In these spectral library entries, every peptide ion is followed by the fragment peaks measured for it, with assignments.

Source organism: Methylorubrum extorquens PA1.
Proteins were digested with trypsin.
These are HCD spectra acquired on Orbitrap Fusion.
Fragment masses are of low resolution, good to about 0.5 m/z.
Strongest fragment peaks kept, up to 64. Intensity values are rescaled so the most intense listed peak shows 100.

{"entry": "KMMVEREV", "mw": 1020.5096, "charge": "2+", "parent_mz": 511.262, "mz": [129.16, 762.43, 893.48, 505.19, 502.55, 572.03, 693.46, 631.47, 127.11, 395.11, 763.37, 628.43, 563.21, 215.14, 894.56, 414.08, 743.42, 672.39, 702.51, 185.25, 528.31, 237.04, 619.67, 820.39, 692.64, 494.11, 175.11, 461.53, 243.14, 499.44, 478.21, 130.18, 532.33, 507.49, 244.17, 674.40, 186.18, 452.48, 529.52, 516.60, 403.11, 225.19, 490.45, 147.12, 629.45, 403.91, 386.44, 443.93, 451.29, 610.50, 435.05, 340.48, 479.45, 508.44, 203.13, 789.41, 415.14, 503.20, 367.02, 258.13, 458.54, 260.20, 573.24, 527.27], "intensity": [100.0, 83.5, 68.1, 46.5, 31.5, 26.8, 22.5, 21.4, 18.8, 18.1, 17.8, 17.4, 16.2, 15.2, 15.1, 14.9, 14.7, 14.4, 14.1, 13.9, 13.7, 12.9, 12.7, 12.5, 12.3, 12.2, 11.7, 11.7, 10.4, 10.3, 10.3, 9.8, 9.7, 9.4, 9.0, 8.9, 8.9, 8.8, 8.8, 8.7, 8.7, 8.7, 8.6, 8.0, 7.9, 7.4, 7.2, 7.1, 7.1, 7.0, 6.8, 6.8, 6.7, 6.6, 6.5, 6.5, 6.4, 6.3, 6.2, 6.1, 6.1, 6.1, 6.1, 6.0], "label": ["", "y6", "y7", "", "prec-H2O^2", "", "", "y5", "", "", "y6 isotope", "", "", "", "y7 isotope", "", "", "", "", "", "", "", "", "", "", "", "", "", "b2-NH3", "", "", "", "y4", "", "", "", "", "", "", "", "y3", "", "b4", "", "", "", "", "", "", "", "", "", "", "", "", "", "", "", "", "", "", "b2", "", ""]}
Match confidence: 99%

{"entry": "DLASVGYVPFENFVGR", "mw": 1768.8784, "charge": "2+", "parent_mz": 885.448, "mz": [965.54, 966.56, 369.19, 1285.65, 229.01, 201.18, 300.17, 1284.67, 1065.56, 468.11, 1228.60, 120.17, 294.06, 229.92, 232.16, 865.10, 387.15, 543.58, 354.98, 454.19, 159.07, 469.14, 967.69, 282.09, 437.66, 829.61, 301.19, 391.11, 370.17, 397.08, 603.33, 1163.77, 1227.69, 417.20, 169.11, 471.27, 320.00, 389.23, 505.23, 1286.73, 341.15, 504.18, 877.30, 310.23, 435.22, 457.89, 625.29, 998.10, 948.57, 488.30, 1064.71, 434.24, 441.29, 599.67, 371.14, 878.79, 547.23, 136.17, 474.33, 392.02, 240.12, 443.26, 593.39, 881.97], "intensity": [100.0, 73.3, 51.2, 42.2, 40.8, 28.9, 21.2, 19.3, 16.3, 16.1, 15.1, 13.9, 13.5, 13.1, 12.8, 12.4, 12.2, 12.0, 11.8, 11.5, 11.1, 11.1, 11.1, 11.1, 10.9, 10.8, 10.6, 10.3, 10.0, 10.0, 9.9, 9.7, 9.4, 9.4, 9.3, 9.3, 9.0, 9.0, 8.9, 8.9, 8.8, 8.8, 8.7, 8.6, 8.4, 8.4, 8.2, 8.2, 8.2, 8.1, 8.0, 8.0, 8.0, 7.9, 7.9, 7.8, 7.8, 7.8, 7.6, 7.6, 7.5, 7.4, 7.4, 7.0], "label": ["y8", "y8 isotope", "b4-H2O", "", "b2", "a2", "b3", "y11", "", "", "", "F immonium", "", "", "y2", "", "b4", "", "", "", "", "", "", "b3-H2O", "", "", "", "", "b4-H2O isotope", "", "", "", "y10", "", "", "", "", "", "", "", "", "", "", "", "", "", "", "", "", "", "y9", "", "", "", "", "", "", "Y immonium", "y8-H2O^2", "", "", "", "", ""]}
Match confidence: 99%